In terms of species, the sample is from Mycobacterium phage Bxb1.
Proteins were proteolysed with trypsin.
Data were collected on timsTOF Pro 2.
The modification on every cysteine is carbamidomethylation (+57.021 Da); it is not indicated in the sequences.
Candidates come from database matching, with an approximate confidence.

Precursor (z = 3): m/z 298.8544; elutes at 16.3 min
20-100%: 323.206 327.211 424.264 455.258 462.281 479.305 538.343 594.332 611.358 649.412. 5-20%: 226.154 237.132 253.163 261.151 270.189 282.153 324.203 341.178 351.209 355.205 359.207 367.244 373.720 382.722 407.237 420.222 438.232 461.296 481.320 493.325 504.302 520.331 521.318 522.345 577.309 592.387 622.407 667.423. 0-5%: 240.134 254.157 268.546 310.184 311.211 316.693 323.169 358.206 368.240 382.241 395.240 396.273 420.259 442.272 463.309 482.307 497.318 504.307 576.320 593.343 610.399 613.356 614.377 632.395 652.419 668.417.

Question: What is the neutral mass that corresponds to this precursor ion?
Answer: Applying (m/z − 1.00728) × 3 yields 893.541 Da.

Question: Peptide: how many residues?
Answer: Peptide length = 8 residues.

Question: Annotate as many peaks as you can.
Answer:
261.151  y2
358.206  y3
455.258  y4
611.358  y5
341.178  y3-NH3
438.232  y4-NH3
594.332  y5-NH3
382.722  y7-NH3 2+
520.331  b5-NH3

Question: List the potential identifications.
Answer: LGIRPPKN
Reliability: 98%

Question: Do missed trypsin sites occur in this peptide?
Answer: 1 in total, after K7.

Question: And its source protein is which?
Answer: Tail terminator (18, Q9B0A3), residues 141 to 148.